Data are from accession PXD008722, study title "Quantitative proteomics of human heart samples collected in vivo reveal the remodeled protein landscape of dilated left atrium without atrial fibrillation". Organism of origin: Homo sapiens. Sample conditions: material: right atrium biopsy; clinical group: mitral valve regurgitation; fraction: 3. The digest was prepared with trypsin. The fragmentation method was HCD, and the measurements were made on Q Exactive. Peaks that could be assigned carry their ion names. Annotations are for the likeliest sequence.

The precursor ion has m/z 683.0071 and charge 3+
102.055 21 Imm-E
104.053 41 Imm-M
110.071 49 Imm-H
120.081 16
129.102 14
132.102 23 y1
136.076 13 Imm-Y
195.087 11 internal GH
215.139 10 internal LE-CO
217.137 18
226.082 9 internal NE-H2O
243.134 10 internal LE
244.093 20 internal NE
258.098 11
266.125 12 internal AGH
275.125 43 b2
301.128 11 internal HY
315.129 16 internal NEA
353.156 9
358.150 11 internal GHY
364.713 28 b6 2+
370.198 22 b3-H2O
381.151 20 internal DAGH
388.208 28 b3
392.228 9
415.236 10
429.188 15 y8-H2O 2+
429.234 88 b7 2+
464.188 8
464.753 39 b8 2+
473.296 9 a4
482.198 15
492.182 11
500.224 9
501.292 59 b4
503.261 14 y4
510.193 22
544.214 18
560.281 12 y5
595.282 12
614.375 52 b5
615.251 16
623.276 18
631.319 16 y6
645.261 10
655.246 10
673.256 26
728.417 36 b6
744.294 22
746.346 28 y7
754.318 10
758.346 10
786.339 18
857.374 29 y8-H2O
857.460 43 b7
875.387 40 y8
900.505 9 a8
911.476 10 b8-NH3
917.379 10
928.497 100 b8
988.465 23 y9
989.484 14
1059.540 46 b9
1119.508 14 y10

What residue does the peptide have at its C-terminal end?
L/I, leucine or isoleucine.

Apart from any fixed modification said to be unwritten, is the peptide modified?
No, none to report.

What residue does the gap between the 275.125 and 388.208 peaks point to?
Difference 113.083, in line with leucine or isoleucine (L/I) (residue mass 113.084).

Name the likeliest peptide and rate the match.
HHLIINEAMLEDAGHYAL, probability 0.99